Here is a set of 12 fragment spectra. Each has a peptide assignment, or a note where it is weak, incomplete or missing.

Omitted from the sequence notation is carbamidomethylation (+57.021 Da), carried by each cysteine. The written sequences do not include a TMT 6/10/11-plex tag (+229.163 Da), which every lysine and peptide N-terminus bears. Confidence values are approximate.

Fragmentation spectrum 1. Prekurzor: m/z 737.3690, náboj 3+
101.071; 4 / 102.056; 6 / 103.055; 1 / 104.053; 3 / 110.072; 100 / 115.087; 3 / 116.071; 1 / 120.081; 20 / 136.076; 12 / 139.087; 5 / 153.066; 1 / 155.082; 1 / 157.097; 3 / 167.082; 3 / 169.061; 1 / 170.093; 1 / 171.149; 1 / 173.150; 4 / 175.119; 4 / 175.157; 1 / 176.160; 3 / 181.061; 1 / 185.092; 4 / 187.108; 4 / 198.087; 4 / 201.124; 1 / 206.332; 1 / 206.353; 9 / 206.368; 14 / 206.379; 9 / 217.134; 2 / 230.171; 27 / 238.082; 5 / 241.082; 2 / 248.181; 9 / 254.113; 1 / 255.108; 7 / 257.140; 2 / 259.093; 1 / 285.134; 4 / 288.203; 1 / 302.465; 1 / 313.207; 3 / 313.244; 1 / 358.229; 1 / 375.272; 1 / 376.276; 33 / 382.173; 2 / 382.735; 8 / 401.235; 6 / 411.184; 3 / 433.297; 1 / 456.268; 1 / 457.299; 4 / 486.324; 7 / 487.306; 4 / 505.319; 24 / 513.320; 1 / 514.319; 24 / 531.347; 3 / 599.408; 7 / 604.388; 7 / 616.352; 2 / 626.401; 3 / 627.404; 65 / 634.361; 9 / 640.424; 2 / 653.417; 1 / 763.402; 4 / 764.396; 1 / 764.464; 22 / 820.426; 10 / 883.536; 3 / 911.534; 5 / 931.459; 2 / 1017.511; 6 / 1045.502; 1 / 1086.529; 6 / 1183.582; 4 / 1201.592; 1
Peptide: GNLLHFPSS[Phospho]QGEEEK (likely, 75%); GNLLHFPS[Phospho]SQGEEEK (unlikely, 25%)
Fragment annotation, assuming the first:
101.07,imm. Q
102.06,imm. E
110.07,imm. H
120.08,imm. F
157.10,internal PS-CO
167.08,internal PS-H2O
185.09,internal PS
230.17,cleaved tag
241.08,internal EE-H2O
257.14,internal HF-CO
259.09,internal EE
285.13,internal HF
376.28,y1+
382.74,b5++
401.24,b2+
456.27,b6++
486.32,a3+
487.31,y2-H2O+
505.32,y2+
514.32,b3+
599.41,a4+
616.35,y3-H2O+
627.40,b4+
634.36,y3+
763.40,y4+
764.40,y4+ M+1
764.46,b5+
820.43,y5+
883.54,a6+
911.53,b6+
931.46,y6-NH3+
1017.51,y7-H3PO4+
1201.59,y9-H3PO4+

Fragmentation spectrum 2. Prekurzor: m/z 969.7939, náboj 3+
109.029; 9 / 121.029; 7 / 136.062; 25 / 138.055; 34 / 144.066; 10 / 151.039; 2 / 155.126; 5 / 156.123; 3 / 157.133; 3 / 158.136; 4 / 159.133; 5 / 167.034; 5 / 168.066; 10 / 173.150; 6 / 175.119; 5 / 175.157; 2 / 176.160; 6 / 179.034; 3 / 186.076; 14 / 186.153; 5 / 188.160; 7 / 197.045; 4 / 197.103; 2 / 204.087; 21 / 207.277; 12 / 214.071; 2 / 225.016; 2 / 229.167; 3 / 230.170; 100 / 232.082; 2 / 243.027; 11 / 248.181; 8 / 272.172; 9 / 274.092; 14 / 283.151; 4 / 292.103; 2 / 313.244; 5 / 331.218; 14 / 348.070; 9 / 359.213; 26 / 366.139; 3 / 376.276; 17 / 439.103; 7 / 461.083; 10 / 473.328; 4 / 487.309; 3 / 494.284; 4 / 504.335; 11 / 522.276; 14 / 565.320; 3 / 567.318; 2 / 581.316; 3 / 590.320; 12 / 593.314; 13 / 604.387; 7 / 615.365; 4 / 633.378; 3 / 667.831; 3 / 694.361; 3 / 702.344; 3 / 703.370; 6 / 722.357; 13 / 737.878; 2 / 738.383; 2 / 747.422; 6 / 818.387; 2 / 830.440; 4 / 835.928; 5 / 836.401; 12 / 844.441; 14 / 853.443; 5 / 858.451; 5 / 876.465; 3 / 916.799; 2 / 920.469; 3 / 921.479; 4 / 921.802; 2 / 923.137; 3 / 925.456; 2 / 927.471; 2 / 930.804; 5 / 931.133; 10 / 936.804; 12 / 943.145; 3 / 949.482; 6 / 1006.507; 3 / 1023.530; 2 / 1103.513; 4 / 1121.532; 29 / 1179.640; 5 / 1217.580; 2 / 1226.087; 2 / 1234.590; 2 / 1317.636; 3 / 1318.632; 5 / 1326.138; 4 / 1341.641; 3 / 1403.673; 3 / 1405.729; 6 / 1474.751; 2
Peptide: EYAENIGDGRS[Phospho]PEFRENEQK via the M+1 peak (confident, 99%)
Order not fixed by the main ion series: G9-R10, P12-E13, F14-R15
Fragment annotation:
230.17,cleaved tag
331.22,a1+
359.21,b1+
376.28,y1+
487.31,y2-NH3+
494.28,a2+
504.34,y2+
522.28,b2+
565.32,a3+
581.32,y7-H2O++
590.32,y7++
593.31,b3+
615.37,y3-H2O+
633.38,y3+
667.83,b10++
694.36,y9-H2O++
702.34,b11-H3PO4++
703.37,y9++
722.36,b4+
737.88,y10-H3PO4++
738.38,y10-H3PO4++ M+1
747.42,y4+
818.39,b5-H2O+
836.40,b5+
844.44,y12-H3PO4++
858.45,y5-H2O+
876.47,y5+
921.48,a6+
936.80,precursor-H3PO4+++
949.48,b6+
1006.51,b7+
1103.51,b8-H2O+
1121.53,b8+
1179.64,y7+
1317.64,b10-NH3+
1318.63,b10-NH3+ M+1
1403.67,b11-H3PO4+
1405.73,y9+
1474.75,y10-H3PO4+

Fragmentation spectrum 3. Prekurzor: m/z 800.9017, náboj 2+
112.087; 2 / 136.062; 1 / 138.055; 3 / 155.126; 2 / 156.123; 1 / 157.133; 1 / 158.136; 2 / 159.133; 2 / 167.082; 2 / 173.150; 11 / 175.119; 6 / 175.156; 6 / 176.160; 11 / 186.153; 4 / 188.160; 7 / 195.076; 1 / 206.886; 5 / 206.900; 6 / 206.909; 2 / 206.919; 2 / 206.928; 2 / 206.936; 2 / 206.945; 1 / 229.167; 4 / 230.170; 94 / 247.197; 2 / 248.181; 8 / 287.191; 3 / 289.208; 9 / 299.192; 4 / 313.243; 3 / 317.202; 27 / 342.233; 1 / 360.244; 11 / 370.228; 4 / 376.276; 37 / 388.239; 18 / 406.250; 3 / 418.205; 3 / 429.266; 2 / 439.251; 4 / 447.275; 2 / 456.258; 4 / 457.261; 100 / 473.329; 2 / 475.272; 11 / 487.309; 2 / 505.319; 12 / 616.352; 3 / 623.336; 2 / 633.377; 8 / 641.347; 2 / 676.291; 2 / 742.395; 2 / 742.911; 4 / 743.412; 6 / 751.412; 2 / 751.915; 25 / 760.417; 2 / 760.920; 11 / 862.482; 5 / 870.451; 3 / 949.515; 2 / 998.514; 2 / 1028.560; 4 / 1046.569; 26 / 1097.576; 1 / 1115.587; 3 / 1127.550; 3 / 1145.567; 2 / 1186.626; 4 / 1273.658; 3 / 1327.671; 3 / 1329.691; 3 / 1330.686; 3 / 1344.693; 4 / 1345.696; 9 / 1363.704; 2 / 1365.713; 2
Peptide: SAS[Phospho]PSTQQEK (confident, 99%)
Order not fixed by the main ion series: T6-Q7
Fragment annotation:
230.17,cleaved tag
289.21,a1+
317.20,b1+
360.24,a2+
370.23,b2-H2O+
376.28,y1+
388.24,b2+
457.26,b3-H3PO4+
487.31,y2-H2O+
505.32,y2+
616.35,y3-NH3+
633.38,y3+
641.35,b5-H3PO4+
742.40,b6-H3PO4+
751.92,precursor-H3PO4++
862.48,y5+
870.45,b7-H3PO4+
949.52,y6+
998.51,b8-H3PO4+
1028.56,y7-H2O+
1046.57,y7+
1115.59,y8-H3PO4+
1127.55,b9-H3PO4+
1186.63,y9-H3PO4+

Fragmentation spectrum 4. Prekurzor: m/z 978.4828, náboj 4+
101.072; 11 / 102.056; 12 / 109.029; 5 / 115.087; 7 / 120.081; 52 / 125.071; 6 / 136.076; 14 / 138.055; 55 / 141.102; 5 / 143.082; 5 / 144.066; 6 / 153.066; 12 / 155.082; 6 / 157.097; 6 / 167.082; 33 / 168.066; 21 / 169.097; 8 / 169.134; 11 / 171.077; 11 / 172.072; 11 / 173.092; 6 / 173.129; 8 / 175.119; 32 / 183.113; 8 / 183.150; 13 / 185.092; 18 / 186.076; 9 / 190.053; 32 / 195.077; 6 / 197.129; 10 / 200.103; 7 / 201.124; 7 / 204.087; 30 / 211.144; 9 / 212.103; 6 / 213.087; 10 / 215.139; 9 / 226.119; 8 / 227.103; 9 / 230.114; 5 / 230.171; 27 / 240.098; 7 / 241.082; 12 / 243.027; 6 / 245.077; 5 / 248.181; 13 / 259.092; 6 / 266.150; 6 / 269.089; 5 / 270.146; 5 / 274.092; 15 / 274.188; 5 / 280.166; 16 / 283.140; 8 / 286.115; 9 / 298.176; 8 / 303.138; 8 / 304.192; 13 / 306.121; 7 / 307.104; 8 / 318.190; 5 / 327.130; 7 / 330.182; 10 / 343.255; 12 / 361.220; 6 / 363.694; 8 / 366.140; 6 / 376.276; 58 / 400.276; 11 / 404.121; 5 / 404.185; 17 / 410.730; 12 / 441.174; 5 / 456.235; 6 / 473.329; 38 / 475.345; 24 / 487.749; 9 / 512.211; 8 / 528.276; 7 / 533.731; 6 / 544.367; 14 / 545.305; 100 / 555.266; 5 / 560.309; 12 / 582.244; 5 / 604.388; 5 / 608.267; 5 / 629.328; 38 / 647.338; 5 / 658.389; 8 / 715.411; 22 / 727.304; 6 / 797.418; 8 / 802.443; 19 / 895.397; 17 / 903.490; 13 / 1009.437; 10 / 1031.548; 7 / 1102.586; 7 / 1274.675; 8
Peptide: none found

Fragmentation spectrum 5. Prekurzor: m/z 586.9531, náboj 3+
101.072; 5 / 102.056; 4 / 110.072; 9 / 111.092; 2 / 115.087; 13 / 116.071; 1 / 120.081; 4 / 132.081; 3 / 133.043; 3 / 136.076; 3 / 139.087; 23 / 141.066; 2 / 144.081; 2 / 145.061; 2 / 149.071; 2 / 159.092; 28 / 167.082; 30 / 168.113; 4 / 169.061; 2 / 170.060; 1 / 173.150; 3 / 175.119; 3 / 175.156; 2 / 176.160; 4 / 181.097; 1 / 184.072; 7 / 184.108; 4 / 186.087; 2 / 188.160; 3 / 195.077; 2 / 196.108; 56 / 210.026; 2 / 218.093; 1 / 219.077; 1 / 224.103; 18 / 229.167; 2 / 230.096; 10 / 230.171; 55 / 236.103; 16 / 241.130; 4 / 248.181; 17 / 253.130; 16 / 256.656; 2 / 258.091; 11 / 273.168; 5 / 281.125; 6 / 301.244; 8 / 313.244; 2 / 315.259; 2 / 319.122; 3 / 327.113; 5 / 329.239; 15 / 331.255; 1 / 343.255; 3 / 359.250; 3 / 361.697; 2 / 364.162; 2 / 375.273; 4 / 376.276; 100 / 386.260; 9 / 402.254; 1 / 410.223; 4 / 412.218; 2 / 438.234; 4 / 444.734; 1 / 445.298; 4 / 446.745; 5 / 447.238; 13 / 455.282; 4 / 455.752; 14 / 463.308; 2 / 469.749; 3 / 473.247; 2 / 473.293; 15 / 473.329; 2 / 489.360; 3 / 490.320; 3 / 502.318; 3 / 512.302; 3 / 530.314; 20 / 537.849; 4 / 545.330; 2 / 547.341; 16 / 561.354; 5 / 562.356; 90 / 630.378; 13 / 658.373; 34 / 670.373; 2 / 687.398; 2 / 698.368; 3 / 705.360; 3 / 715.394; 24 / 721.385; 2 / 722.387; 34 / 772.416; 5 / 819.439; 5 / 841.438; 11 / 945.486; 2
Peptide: VGSGQGGS[Phospho]PCWK via the M+1 peak (confident, 99%)
Order not fixed by the main ion series: none
Fragment annotation:
101.07,imm. Q
133.04,imm. C(cam)
145.06,internal GS
159.09,imm. W
186.09,internal GQ
230.10,internal PC-CO
230.17,cleaved tag
258.09,internal PC
273.17,y2-NH3++
301.24,a1+
329.24,b1+
359.25,y1-NH3+
361.70,y3++
376.28,y1+
386.26,b2+
410.22,y4++
444.73,y5-H3PO4++
445.30,a3+
455.28,b3-H2O+
473.25,y6-H3PO4++
473.29,b3+
502.32,a4+
512.30,b4-H2O+
530.31,b4+
545.33,y2-NH3+
562.36,y2+
630.38,a5+
658.37,b5+
687.40,a6+
698.37,b6-NH3+
705.36,y3-NH3+
715.39,b6+
722.39,y3+
772.42,b7+
819.44,y4+
841.44,b8-H3PO4+
945.49,y6-H3PO4+

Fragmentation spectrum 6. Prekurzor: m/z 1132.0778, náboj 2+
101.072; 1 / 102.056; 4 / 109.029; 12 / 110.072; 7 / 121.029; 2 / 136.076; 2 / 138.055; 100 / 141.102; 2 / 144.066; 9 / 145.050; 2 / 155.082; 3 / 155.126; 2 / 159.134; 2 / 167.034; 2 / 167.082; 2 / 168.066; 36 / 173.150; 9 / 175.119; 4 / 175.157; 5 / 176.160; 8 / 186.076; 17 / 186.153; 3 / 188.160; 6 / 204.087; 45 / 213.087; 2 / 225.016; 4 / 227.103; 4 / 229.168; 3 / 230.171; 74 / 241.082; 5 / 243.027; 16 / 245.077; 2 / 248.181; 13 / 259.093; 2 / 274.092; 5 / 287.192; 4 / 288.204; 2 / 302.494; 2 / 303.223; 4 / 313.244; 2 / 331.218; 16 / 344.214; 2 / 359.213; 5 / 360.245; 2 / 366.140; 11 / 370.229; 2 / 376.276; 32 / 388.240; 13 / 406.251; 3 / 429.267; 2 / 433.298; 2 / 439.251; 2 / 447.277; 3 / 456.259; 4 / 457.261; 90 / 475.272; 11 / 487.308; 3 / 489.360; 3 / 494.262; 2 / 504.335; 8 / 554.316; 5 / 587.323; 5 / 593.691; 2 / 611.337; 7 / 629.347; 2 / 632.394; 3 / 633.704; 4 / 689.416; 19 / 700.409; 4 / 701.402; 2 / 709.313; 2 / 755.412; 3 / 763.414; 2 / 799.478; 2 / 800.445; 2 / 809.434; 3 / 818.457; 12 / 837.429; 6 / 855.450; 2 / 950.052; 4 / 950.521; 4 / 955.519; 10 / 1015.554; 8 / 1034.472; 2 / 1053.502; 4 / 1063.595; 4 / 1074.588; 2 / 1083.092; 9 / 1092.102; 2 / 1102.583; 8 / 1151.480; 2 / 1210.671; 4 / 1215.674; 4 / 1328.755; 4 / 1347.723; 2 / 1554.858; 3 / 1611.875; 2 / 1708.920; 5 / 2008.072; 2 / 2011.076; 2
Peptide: TGS[Phospho]PGPELLFHEGQQK (confident, 99%)
Order not fixed by the main ion series: P6-E7
Fragment annotation:
101.07,imm. Q
102.06,imm. E
110.07,imm. H
230.17,cleaved tag
303.22,a1+
331.22,b1+
360.25,a2+
370.23,b2-H2O+
376.28,y1+
388.24,b2+
457.26,b3-H3PO4+
487.31,y2-NH3+
494.26,internal PGPEL
504.34,y2+
554.32,b4-H3PO4+
611.34,b5-H3PO4+
632.39,y3+
689.42,y4+
709.31,b5+
800.45,y5-H2O+
818.46,y5+
837.43,b7-H3PO4+
950.52,b8-H3PO4+
955.52,y6+
1063.60,b9-H3PO4+
1083.09,precursor-H3PO4++
1102.58,y7+
1210.67,b10-H3PO4+
1215.67,y8+
1328.76,y9+
1347.72,b11-H3PO4+
1554.86,y11+
1611.88,y12+
1708.92,y13+

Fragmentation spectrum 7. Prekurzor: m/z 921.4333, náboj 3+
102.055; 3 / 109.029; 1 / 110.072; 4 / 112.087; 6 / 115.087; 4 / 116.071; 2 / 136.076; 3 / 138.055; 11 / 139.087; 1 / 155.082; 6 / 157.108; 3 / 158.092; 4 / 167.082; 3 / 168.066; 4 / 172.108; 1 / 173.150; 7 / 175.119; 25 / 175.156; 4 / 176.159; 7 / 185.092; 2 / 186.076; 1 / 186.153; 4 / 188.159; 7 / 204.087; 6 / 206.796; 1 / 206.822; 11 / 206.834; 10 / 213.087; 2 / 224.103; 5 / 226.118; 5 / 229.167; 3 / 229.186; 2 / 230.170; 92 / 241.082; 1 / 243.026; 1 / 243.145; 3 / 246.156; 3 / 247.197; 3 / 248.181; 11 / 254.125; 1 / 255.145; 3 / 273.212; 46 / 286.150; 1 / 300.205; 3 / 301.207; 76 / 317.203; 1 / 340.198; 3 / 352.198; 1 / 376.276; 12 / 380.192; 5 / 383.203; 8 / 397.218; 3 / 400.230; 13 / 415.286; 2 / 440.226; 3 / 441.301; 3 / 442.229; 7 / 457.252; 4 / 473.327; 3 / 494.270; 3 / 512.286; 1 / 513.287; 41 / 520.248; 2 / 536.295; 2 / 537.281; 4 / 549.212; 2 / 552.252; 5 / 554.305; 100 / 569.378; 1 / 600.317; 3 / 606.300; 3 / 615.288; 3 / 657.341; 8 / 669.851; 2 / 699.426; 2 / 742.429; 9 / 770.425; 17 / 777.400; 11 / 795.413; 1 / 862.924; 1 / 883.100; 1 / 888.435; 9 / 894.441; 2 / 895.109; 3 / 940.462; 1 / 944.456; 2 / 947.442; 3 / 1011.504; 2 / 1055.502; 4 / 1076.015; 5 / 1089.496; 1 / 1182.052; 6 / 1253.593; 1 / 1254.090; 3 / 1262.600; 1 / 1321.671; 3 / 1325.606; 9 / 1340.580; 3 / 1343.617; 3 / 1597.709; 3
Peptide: not identified

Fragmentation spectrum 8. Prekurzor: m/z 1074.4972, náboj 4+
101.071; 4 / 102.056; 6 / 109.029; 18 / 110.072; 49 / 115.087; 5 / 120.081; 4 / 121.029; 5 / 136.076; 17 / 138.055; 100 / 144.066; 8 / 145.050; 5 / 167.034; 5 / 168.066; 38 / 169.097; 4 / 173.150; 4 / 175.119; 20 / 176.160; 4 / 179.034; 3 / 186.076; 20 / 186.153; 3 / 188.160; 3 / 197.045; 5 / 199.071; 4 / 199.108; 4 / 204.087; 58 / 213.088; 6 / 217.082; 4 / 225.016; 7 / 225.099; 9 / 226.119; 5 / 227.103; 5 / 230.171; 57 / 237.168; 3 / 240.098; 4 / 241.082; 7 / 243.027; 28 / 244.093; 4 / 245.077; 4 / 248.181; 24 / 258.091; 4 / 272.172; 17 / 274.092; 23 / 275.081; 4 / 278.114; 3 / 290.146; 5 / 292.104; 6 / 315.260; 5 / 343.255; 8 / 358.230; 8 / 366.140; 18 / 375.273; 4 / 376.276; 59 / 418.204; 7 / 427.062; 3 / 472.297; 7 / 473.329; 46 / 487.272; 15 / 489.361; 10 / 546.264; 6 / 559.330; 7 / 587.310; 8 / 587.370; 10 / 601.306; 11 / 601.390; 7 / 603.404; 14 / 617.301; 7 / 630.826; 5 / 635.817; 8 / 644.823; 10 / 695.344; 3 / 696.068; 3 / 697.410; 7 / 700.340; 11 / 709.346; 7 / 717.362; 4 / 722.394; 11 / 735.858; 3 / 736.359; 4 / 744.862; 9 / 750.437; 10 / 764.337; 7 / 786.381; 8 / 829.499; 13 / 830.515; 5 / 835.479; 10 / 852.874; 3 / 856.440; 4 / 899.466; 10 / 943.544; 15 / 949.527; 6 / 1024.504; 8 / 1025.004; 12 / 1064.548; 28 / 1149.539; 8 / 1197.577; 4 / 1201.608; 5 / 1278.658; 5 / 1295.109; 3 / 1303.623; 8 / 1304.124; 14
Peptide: unknown

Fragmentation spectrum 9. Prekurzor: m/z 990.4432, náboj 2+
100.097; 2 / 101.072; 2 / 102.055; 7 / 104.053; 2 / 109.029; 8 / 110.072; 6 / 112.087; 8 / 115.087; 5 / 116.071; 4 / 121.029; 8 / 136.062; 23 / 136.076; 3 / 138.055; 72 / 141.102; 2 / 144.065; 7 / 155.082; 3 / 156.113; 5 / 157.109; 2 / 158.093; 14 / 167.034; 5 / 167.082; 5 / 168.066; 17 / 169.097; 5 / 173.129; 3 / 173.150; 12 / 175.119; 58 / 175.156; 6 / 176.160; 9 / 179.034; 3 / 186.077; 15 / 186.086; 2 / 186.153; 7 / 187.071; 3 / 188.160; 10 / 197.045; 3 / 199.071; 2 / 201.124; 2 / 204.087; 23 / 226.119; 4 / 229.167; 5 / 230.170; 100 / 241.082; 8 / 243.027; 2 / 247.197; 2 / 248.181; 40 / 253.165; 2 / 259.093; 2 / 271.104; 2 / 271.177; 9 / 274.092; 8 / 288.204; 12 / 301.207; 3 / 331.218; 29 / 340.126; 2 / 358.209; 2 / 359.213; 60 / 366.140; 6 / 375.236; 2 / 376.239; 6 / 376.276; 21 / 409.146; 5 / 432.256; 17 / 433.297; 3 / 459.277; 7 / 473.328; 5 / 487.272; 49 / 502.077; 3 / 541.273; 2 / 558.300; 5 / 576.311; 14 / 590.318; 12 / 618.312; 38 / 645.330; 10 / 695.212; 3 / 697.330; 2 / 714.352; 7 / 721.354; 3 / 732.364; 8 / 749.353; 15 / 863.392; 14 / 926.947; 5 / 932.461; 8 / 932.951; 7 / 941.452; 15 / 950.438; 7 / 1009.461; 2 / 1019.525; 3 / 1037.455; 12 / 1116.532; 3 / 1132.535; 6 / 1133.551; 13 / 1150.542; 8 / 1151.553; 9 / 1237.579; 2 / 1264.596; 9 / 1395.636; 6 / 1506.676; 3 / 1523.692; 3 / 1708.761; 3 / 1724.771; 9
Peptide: EQMMNSSISS[Phospho]GSGSLR (probable, 85%); EQMMNSSISSGS[Phospho]GSLR (unlikely, 10%)
Order not fixed by the main ion series: G11-S12
Fragment annotation, assuming the first:
101.07,imm. Q
102.06,imm. E
104.05,imm. M
112.09,imm. R-NH3
157.11,y1-H2O+
158.09,y1-NH3+
173.13,internal SI-CO
175.12,y1+
201.12,internal SI
230.17,cleaved tag
271.18,y2-NH3+
288.20,y2+
331.22,a1+
358.21,y3-NH3+
359.21,b1+
375.24,y3+
432.26,y4+
459.28,a2+
487.27,b2+
558.30,y6-H2O+
576.31,y6+
590.32,a3+
618.31,b3+
645.33,y7-H3PO4+
721.35,a4+
732.36,y8-H3PO4+
749.35,b4+
863.39,b5+
941.45,precursor-H3PO4++
1009.46,a7+
1037.46,b7+
1132.54,b8-H2O+
1150.54,b8+
1151.55,b8+ M+1
1237.58,b9+
1264.60,y13-H3PO4+
1395.64,y14-H3PO4+
1523.69,y15-H3PO4+

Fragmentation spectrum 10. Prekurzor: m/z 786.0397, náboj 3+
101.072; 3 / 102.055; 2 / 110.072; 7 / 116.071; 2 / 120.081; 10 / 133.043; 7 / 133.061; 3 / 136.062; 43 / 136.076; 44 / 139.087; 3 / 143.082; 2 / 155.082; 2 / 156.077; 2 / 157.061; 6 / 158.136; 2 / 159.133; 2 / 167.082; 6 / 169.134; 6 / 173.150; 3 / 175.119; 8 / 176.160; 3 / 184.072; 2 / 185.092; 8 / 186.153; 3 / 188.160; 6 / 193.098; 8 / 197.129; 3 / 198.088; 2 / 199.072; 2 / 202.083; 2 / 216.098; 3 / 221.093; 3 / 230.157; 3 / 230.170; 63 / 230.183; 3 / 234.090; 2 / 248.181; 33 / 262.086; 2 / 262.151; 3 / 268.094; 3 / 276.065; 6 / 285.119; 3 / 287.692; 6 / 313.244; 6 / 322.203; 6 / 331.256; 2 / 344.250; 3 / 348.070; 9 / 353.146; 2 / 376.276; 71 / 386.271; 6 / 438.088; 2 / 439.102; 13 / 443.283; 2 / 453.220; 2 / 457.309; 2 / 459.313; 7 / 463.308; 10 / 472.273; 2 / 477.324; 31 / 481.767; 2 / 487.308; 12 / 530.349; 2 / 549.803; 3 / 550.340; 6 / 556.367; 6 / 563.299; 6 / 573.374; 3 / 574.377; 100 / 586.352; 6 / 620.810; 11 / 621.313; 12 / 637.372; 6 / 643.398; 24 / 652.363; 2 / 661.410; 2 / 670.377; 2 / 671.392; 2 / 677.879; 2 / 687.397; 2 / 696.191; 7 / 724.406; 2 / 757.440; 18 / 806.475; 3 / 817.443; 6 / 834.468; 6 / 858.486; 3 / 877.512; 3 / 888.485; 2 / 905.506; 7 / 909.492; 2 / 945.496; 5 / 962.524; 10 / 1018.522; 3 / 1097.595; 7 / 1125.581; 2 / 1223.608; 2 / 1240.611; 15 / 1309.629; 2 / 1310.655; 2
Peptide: RAETFAGYDCTNS[Phospho]PTK (confident, 99%)
Order not fixed by the main ion series: C10-S13
Fragment annotation:
102.06,imm. E
120.08,imm. F
133.04,imm. C(cam)
136.08,imm. Y
193.10,internal GY-CO
198.09,internal TN-H2O
216.10,internal TN
221.09,internal GY
230.16,y2-H2O++
230.17,cleaved tag
234.09,internal CT-CO
262.09,internal CT
276.07,internal DC
287.69,y3++
322.20,y4-H3PO4++
376.28,y1+
386.27,b1+
457.31,b2+
459.31,y2-H2O+
477.32,y2+
481.77,b7++
556.37,y3-H2O+
563.30,b8++
574.38,y3+
586.35,b3+
620.81,b9++
621.31,b9++ M+1
643.40,y4-H3PO4+
670.38,b4-NH3+
687.40,b4+
757.44,y5-H3PO4+
806.48,a5+
817.44,b5-NH3+
834.47,b5+
858.49,y6-H3PO4+
877.51,a6+
888.49,b6-NH3+
905.51,b6+
945.50,b7-NH3+
962.52,b7+
1018.52,y7-H3PO4+
1097.60,a8+
1125.58,b8+
1240.61,b9+

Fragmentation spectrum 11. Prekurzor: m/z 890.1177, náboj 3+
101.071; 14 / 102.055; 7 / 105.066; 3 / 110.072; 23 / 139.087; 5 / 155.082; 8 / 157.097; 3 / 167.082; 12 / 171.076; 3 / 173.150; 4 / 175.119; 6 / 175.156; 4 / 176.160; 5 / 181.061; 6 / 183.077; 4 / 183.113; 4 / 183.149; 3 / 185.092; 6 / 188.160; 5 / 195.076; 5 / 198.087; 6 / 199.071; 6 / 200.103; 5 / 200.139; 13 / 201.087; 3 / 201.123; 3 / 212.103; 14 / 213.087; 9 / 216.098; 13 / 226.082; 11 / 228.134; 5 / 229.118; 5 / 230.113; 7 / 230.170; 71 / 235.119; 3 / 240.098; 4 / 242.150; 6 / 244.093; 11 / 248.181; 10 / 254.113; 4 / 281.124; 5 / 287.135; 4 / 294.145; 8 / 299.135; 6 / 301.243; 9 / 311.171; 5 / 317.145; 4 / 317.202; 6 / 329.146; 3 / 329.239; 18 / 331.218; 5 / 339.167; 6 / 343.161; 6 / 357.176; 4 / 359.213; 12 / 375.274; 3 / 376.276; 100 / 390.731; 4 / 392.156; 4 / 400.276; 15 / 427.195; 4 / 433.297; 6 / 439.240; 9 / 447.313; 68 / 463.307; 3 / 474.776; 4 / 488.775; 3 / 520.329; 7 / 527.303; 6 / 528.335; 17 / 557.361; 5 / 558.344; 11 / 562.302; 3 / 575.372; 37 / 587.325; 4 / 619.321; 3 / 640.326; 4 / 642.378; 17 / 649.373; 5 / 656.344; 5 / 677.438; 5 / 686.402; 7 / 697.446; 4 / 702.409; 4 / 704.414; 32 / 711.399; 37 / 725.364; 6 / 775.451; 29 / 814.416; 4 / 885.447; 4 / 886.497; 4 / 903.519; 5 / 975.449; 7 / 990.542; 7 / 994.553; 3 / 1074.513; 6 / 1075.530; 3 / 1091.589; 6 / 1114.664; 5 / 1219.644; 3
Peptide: unidentified

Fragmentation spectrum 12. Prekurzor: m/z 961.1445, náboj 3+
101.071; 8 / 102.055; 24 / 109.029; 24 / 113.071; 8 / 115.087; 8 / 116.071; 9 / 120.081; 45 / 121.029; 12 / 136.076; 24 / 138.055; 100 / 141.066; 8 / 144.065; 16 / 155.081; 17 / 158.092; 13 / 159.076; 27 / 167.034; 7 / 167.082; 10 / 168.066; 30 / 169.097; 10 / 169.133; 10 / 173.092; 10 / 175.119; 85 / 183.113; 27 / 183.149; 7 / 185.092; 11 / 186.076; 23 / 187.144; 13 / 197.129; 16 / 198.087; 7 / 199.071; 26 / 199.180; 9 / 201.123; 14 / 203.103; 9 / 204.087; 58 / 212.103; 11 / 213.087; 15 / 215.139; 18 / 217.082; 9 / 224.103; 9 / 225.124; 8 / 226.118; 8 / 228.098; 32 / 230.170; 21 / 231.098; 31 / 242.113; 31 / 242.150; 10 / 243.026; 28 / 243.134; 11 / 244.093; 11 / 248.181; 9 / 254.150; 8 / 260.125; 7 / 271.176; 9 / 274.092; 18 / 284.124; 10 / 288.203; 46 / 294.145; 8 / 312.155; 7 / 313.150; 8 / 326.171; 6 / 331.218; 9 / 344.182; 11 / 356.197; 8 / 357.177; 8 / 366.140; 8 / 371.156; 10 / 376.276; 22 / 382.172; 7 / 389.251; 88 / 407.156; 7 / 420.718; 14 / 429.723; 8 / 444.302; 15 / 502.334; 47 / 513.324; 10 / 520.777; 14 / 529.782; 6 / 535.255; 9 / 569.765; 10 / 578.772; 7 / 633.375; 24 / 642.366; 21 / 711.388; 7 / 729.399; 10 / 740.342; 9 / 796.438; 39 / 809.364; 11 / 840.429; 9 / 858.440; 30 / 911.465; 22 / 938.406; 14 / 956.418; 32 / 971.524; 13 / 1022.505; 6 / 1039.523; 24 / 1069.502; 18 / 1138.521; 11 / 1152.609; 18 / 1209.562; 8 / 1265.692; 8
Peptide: TIS[Phospho]ESELSASATELLQDYMLTLR via the M+1 peak (confident, 99%)
Order not fixed by the main ion series: S3-E4, S5-E6, S8-E13
Fragment annotation:
101.07,imm. Q
102.06,imm. E
136.08,imm. Y
158.09,y1-NH3+
175.12,y1+
230.17,cleaved tag
242.11,internal SAT-H2O
260.13,internal SAT
271.18,y2-NH3+
288.20,y2+
326.17,internal TEL-H2O
331.22,b1+
344.18,internal TEL
357.18,internal LQD
389.25,y3+
407.16,internal QDY
444.30,b2+
502.33,y4+
513.32,b3-H3PO4+
633.38,y5+
642.37,b4-H3PO4+
729.40,b5-H3PO4+
740.34,b4+
796.44,y6+
809.36,b5-H2O+
858.44,b6-H3PO4+
911.47,y7+
938.41,b6-H2O+
956.42,b6+
971.52,b7-H3PO4+
1022.51,y8-NH3+
1039.52,y8+
1069.50,b7+
1138.52,b8-H2O+
1152.61,y9+
1209.56,b9-H2O+
1265.69,y10+

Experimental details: Organism(s): Homo sapiens. The study examines how estrogen signaling in breast cancer cells acts upstream and downstream of mTORC1 by comparing phosphoproteomes of cells treated with estrogen alone or with estrogen plus the mTOR inhibitor rapamycin. The samples were TMT-labelled and pooled, and each run holds all conditions mixed. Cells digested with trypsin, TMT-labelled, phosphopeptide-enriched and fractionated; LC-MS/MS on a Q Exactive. Spectra from Q Exactive.